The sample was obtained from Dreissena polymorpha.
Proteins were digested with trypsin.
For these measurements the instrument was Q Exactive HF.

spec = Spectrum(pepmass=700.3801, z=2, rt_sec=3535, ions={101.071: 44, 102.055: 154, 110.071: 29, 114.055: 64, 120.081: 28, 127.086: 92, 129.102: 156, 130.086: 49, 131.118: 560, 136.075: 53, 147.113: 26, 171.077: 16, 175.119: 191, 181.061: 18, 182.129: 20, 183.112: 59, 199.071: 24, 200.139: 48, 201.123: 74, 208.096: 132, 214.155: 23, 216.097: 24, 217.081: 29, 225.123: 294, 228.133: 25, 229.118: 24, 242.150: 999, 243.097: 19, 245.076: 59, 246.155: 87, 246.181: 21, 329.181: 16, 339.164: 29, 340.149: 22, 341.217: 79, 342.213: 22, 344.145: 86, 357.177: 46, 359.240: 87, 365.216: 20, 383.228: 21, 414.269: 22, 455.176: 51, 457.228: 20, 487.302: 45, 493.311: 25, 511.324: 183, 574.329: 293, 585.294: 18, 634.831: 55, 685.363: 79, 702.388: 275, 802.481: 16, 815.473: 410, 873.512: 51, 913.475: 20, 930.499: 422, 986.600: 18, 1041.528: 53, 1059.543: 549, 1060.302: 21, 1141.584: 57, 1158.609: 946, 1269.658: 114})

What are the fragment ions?
101.071,immonium Q
102.055,immonium E
175.119,y1
200.139,int. QV-28
201.123,int. VE-28
214.155,a2
216.097,int. QS
217.081,int. ED-28
225.123,b2-17
228.133,int. QV
229.118,int. VE
242.150,b2
245.076,int. ED
246.155,y2
329.181,int. LQS
339.164,int. QVE-18
341.217,b3
342.213,y3-17
344.145,int. VED
357.177,int. QVE
359.240,y3
457.228,int. VEDL
487.302,y4
574.329,y5
634.831,y11-18(2+)
685.363,y6-17
702.388,y6
815.473,y7
930.499,y8
1041.528,b9
1059.543,y9
1141.584,y10-17
1158.609,y10

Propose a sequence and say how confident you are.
{"LQVEDLQSQLAR": 0.99}

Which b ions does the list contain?
b2, b3 and b9.